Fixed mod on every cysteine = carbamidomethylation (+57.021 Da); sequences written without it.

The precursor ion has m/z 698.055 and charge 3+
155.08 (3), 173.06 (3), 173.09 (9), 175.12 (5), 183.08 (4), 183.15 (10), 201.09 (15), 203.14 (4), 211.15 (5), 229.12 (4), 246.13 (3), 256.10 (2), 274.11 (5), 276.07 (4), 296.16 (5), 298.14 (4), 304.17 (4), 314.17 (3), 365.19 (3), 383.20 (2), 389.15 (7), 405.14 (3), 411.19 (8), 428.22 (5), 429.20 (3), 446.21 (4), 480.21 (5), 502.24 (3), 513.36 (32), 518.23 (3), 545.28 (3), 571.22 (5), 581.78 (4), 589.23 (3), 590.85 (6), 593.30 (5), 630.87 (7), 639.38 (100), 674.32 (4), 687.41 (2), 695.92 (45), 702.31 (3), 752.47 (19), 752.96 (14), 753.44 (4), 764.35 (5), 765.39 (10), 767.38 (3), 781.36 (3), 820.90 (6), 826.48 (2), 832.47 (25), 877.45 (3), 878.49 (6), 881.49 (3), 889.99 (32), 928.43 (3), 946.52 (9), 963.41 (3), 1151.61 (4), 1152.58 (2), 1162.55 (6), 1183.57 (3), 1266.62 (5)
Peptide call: EALDCILPPTRPTDKPLR 0.99
PTMs: only the fixed ones
Elemental formula: C91H154N26O28S
Cleavages seen: 10 of 17
Cleavage: one end was not made by the enzyme
Peak annotations: 175.12 [y1]; 513.36 [y4]; 826.48 [y7]; 590.85 [y10++]; 639.38 [y11++]; 695.92 [y12++]; 752.47 [y13++]; 832.47 [y14++]; 889.99 [y15++]; 946.52 [y16++]; 201.09 [b2]; 314.17 [b3]; 429.20 [b4]; 589.23 [b5]; 702.31 [b6]; 630.87 [y11-NH3++]; 687.41 [y12-NH3++]; 881.49 [y15-NH3++]; 183.08 [b2-H2O]; 296.16 [b3-H2O]; 411.19 [b4-H2O]; 571.22 [b5-H2O]; 173.09 [a2]; 674.32 [a6]; 183.15 [int. LP-CO]; 211.15 [int. LP]; 229.12 [int. LD]; 276.07 [int. DC]; 389.15 [int. LDC]; 502.24 [int. LDCI]

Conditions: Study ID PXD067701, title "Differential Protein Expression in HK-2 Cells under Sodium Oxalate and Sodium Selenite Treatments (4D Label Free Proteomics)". Taxonomy: Homo sapiens. The sample: strain: HK-2; material: cells. The proteins had been digested by trypsin. Tandem mass spectra were obtained on Q Exactive by means of HCD fragmentation.